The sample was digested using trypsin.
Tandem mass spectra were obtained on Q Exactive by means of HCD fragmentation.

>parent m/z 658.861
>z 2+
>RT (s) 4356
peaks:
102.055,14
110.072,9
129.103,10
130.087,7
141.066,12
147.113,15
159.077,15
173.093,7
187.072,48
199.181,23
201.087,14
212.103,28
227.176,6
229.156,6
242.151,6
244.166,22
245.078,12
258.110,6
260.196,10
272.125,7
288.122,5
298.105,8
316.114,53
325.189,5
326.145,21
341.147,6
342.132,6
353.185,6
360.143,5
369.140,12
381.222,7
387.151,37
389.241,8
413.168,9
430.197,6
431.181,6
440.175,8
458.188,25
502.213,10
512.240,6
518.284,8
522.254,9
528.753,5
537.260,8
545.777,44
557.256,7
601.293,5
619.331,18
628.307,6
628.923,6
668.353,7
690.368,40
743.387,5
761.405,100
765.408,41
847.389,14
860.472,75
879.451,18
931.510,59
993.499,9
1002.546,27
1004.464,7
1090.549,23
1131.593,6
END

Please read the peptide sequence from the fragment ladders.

Precursor (2+) at m/z 658.861: neutral mass 1315.707 Da.

y series | from C-terminus | start H2O + H+ (19.018):
y1 147.113: +128.095 = K
y2 244.166: +97.053 = P
y3 381.222: +137.056 = H
y ion 668.353: +287.131 = possibly M + R, or T + W
y ion 765.408: +97.055 = P
y ion 879.451: +114.043 = N
y ion 993.499: +114.048 = N
y ion 1090.549: +97.050 = P
MH+ - last y ion: 226.17 = perhaps L/I + L/I

Sequence with mass gaps: [226.17 Da]PNNP[287.131 Da]HPK.

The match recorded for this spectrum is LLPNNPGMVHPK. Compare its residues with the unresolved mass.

LL accounts for the 226.17 gap (calc. 226.168).
GMV accounts for the 287.131 gap (calc. 287.130).
Calculated mass 1315.707 Da; observed 1315.707 Da.

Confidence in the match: confident
Marked peaks: 110.072 H immonium, 129.103 y1-H2O, 130.087 y1-NH3, 147.113 y1, 199.181 a2, 227.176 b2, 244.166 y2, 325.189 int LPN, 326.145 int PNN, 381.222 y3, 522.254 int PGMVH, 537.260 y10-NH3++, 545.777 y10++, 668.353 y6, 765.408 y7, 879.451 y8, 993.499 y9, 1090.549 y10